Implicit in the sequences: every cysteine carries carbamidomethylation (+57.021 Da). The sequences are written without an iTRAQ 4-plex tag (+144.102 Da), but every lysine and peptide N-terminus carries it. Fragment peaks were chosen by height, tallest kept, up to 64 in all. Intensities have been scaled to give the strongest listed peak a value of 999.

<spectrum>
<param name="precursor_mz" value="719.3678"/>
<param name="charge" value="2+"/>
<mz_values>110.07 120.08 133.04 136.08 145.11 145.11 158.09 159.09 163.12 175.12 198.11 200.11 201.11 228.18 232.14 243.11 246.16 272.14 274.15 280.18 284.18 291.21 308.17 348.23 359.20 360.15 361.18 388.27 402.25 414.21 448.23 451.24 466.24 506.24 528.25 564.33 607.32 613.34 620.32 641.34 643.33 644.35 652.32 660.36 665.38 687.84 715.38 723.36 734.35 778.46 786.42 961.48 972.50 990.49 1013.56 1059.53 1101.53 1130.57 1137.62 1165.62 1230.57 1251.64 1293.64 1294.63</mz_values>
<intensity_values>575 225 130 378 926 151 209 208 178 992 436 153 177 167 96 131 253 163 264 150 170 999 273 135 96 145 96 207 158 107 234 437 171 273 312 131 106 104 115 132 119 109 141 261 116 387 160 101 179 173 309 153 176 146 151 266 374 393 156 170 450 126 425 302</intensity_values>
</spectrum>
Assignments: 175.12: y_1, 145.11: intact tag, 1130.57: y_10, 136.08: Y immonium, 786.42: y_7, 308.17: b_1, 1059.53: y_9, 448.23: b_3-H2O, 158.09: y_1-NH3, 159.09: W immonium, 972.50: y_8, 466.24: b_3, 272.14: y_2-NH3, 715.38: y_6, 402.25: y_3, 280.18: a_1, 652.32: b_4, 644.35: y_5, 723.36: b_5
Ranked matches:
1. YASWAANQINR (confidence 99%)
Molecular formula: C61[13C]3H96N19[15N]O18; Explained intensity: 35%; Cleavages seen: 8 of 10; Protein: ER membrane protein complex subunit 2 (Emc2, Q9CRD2); Position in protein: 256-266; Order not fixed by the main ion series: N7-Q8, I9-N10

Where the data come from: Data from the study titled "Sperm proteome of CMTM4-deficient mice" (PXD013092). In terms of species, the sample is from Mus musculus. Sample details: material: sperm; itraq mix: Cmtm4 knockout and wild type. Cleavage enzyme: trypsin. Spectra from Q Exactive.